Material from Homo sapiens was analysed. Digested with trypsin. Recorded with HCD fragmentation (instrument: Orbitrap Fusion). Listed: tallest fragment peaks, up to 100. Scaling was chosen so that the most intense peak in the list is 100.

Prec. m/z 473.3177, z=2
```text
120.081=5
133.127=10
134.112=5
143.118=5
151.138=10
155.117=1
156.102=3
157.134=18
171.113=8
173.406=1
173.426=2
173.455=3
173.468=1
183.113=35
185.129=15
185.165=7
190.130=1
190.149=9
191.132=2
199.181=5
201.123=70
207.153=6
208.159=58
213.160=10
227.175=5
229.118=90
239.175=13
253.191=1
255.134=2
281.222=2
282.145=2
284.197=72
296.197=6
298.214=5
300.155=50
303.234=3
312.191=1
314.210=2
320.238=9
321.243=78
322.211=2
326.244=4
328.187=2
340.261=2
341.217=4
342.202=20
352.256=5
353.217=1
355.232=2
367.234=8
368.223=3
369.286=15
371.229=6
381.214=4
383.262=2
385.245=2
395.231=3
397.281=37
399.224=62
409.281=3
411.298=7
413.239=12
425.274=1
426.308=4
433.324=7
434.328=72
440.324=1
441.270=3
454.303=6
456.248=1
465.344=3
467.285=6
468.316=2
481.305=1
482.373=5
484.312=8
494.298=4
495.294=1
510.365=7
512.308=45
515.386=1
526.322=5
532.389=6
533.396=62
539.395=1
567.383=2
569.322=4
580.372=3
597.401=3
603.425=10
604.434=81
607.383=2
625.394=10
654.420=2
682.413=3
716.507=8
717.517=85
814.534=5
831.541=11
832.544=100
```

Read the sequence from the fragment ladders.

Precursor at m/z 473.3177 and 2+, hence neutral mass 944.621 Da.

Reading from the C-terminal end, the y series starts at water plus a proton (19.018):
y1 151.138: +132.120 = K(+4.03)
y2 208.159: +57.021 = G
y3 321.243: +113.084 = L/I
y4 434.328: +113.085 = L/I
y5 533.396: +99.068 = V
y6 604.434: +71.038 = A
y7 717.517: +113.083 = L/I
y8 832.544: +115.027 = D
What is left from the last y ion to MH+: 113.08 = L/I

b series, read from the N-terminus, beginning at a proton (1.007):
b2 229.118: +228.111 = a gap consistent with D + L/I, or E + V, or M + P
b3 342.202: +113.084 = L/I
b4 413.239: +71.037 = A
b5 512.308: +99.069 = V
b6 625.394: +113.086 = L/I
Gap between the last b ion and the whole peptide (MH+, less water): 302.22 = a gap (residues unknown)

The matched peptide reads IDLAVLLGK[Label:2H(4)] and has a calculated mass of 944.621 Da. Note that the steps do not separate L from I.

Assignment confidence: 99%
Assignments: 133.13 (y1-H2O+), 134.11 (y1-NH3+), 143.12 (internal AV-CO), 151.14 (y1+), 157.13 (internal LA-CO), 171.11 (internal AV), 185.13 (internal LA), 185.17 (internal VL-CO), 190.15 (y2-H2O+), 191.13 (y2-NH3+), 199.18 (internal LL-CO), 201.12 (a2+), 208.16 (y2+), 213.16 (internal VL), 227.18 (internal LL), 229.12 (b2+), 284.20 (internal LAV), 300.16 (internal DLA), 303.23 (y3-H2O+), 314.21 (a3+), 321.24 (y3+), 326.24 (internal VLL), 342.20 (b3+), 383.26 (internal VLLG), 385.25 (a4+), 395.23 (b4-H2O+), 397.28 (internal LAVL), 399.22 (internal DLAV), 413.24 (b4+), 434.33 (y4+), 484.31 (a5+), 494.30 (b5-H2O+), 512.31 (b5+), 533.40 (y5+), 597.40 (a6+), 604.43 (y6+), 607.38 (b6-H2O+), 625.39 (b6+), 717.52 (y7+), 814.53 (y8-H2O+), 832.54 (y8+)